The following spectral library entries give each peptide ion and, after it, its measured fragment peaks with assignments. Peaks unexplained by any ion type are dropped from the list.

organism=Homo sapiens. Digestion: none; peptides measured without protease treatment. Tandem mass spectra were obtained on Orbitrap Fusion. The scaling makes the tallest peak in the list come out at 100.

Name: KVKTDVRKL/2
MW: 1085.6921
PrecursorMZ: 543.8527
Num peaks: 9
228.1700 5 b2
260.1968 3 y2
515.3669 39 y4
572.3387 4 b5
630.3917 8 y5
731.4409 40 y6
859.5380 100 y7
958.6007 36 y8
1086.7009 75 prec
ID confidence: near certain

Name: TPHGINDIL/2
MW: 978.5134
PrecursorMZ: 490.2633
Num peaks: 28
110.0709 14 imm. H
132.1016 29 y1
171.1125 6 a2
292.1400 3 internal PHG
308.1717 14 a3
310.6612 3 b6²⁺
318.1559 16 b3-H2O
336.1667 16 b3
343.1603 3 internal IND
359.1692 4 b7-H2O²⁺
359.6617 4 b7-NH3²⁺
393.1885 8 b4
400.1826 6 internal GIND
405.2238 5 internal PHGI
422.2141 10 internal HGIN
478.2781 3 a5
488.2601 3 b5-H2O
506.2719 13 b5
519.2684 4 internal PHGIN
602.3022 3 b6-H2O
603.2885 7 b6-NH3
620.3149 17 b6
634.2929 25 internal PHGIND
717.3297 23 b7-H2O
735.3400 100 b7
820.4312 4 a8
830.4140 7 b8-H2O
848.4234 12 b8
ID confidence: near certain

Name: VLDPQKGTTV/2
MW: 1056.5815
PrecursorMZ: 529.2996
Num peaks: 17
118.0859 5 y1
185.1648 46 a2
201.1240 4 y2-H2O
213.1597 14 b2
219.1339 5 y2
326.1729 7 internal LDP
328.1874 7 b3
354.2147 8 internal PQK
505.2989 21 y5
512.2812 5 internal PQKGT
613.3298 7 internal PQKGTT
633.3580 5 y6
712.4000 10 y7-H2O
730.4092 100 y7
827.4258 4 y8-H2O
845.4386 22 y8
958.5199 4 y9
ID confidence: near certain

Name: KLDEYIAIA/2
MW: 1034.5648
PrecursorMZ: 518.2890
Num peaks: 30
136.0753 7 imm. Y
185.1282 7 y2-H2O
203.1388 20 y2
214.1914 4 a2
242.1865 2 b2
245.0766 5 internal DE
249.1597 2 internal YI-CO
277.1541 2 internal YI
293.1131 2 internal EY
339.2024 2 b3-H2O
348.1917 4 internal YIA
357.2126 8 b3
358.1608 5 internal LDE
388.1871 2 internal EYI-H2O
406.1965 2 internal EYI
408.1398 18 internal DEY
458.2599 3 a4
468.2447 6 b4-H2O
486.2550 10 b4
521.2237 20 internal LDEY
621.3239 15 a5
631.3082 12 b5-H2O
649.3188 77 b5
734.4061 23 a6
744.3920 7 b6-H2O
762.4014 73 b6
805.4436 41 a7
815.4282 16 b7-H2O
833.4390 100 b7
946.5209 2 b8
ID confidence: near certain